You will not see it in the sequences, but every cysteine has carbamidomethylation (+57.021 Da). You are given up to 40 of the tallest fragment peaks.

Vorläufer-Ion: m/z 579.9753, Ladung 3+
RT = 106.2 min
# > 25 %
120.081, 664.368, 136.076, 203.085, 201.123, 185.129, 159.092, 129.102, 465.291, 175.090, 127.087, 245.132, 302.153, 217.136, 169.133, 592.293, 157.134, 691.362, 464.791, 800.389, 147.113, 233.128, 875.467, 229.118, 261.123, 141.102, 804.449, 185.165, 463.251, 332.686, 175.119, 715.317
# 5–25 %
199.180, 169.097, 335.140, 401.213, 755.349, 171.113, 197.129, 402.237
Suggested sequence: AMVIPSYTALVESTQK, confident
Elemental formula: C77H128N18O25S; Mass error: +1.3 ppm; Matched intensity: 28%; Cleavages seen: 7 of 15; Source protein: PH domain-containing protein (NEMVEDRAFT_v1g239456, A7RMV2); Position in protein: 153-168; Observed mass: 1736.904 Da; Order not fixed by the main ion series: A1-M2, I4-A9, S13-Q15
Fragment annotation: 129.102 = y1-H2O, 136.076 = immonium Y, 147.113 = y1, 175.090 = a2, 203.085 = b2, 302.153 = b3, 463.251 = y4, 592.293 = y5, 691.362 = y6, 804.449 = y7

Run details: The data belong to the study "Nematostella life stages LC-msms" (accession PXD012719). Sampled organism(s): Nematostella vectensis. Protease: trypsin. Data were collected with HCD fragmentation on Q Exactive.